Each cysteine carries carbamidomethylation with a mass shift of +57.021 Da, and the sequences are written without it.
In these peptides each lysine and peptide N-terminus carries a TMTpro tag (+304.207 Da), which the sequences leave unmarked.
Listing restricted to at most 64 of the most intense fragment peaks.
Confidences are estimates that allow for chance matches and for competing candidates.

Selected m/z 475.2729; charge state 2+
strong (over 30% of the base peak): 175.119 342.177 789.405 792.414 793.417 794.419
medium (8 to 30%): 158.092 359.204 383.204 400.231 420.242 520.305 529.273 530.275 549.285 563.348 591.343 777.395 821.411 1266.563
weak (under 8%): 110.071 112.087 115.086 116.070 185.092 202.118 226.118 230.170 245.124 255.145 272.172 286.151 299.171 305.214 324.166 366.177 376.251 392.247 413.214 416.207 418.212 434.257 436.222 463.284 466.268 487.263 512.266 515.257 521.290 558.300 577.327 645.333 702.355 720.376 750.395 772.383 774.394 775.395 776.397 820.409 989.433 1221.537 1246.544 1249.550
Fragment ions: y(1) = 175.12; y(3) = 359.20; y(5) = 487.26; y(6) = 558.30; b(1) = 392.25; b(2) = 463.28; b(3) = 520.31; b(4) = 591.34; y(1)-NH3 = 158.09; y(2)-NH3 = 245.12; y(3)-NH3 = 342.18; y(4)-NH3 = 413.21; a(4) = 563.35; precursor-H2O^2 = 466.27; internal-GAP = 226.12; Imm-R-NH3 = 112.09; cleaved tag = 305.21
Shortlist:
- SAGAPSR (prob. 95%)
Formula: C33[13C]7H69N11[15N]2O13; Monoisotopic mass: 948.5313 Da; Share of listed intensity explained: 26%; Backbone bonds with an ion: 5 of 6; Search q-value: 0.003; Protein: Isoform 2 of Drebrin-like protein (Dbnl, Q62418-2); Residues: 230-236; Protein's organism: Mus musculus; Measured neutral mass: 948.531 Da

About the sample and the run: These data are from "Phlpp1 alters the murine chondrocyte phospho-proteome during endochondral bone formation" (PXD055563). Derived from Mus musculus. Sample details: material: chondrocytes; extract: total protein (unenriched); fraction: 06. The digest was prepared with trypsin. Source instrument: Orbitrap Fusion Lumos.